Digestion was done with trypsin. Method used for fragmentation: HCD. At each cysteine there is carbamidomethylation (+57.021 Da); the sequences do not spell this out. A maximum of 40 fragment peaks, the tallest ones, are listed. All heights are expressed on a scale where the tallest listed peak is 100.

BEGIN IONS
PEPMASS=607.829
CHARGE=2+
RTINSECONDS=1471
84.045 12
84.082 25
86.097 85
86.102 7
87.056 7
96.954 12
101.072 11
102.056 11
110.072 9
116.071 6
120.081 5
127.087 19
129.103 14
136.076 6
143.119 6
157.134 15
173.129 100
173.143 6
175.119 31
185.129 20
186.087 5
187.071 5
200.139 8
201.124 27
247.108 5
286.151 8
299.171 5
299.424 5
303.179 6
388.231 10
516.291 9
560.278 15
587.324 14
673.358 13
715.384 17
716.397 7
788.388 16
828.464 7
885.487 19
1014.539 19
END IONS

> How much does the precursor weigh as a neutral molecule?
Subtract 1.00728 from the m/z and multiply the result by 2: 1213.643 Da.

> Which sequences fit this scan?
SLEGLQANVQR (99%)

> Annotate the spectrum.
Imm-E-H2O 84.045, Imm-L/I 86.097, Imm-N 87.056, Imm-Q 101.072, Imm-E 102.056, a2 173.129, y1 175.119, int AN 186.087, int EG 187.071, b2 201.124, y2-NH3 286.151, int GLQ 299.171, y2 303.179, y4 516.291, y5 587.324, y6 715.384, y7 828.464, y8 885.487, y9 1014.539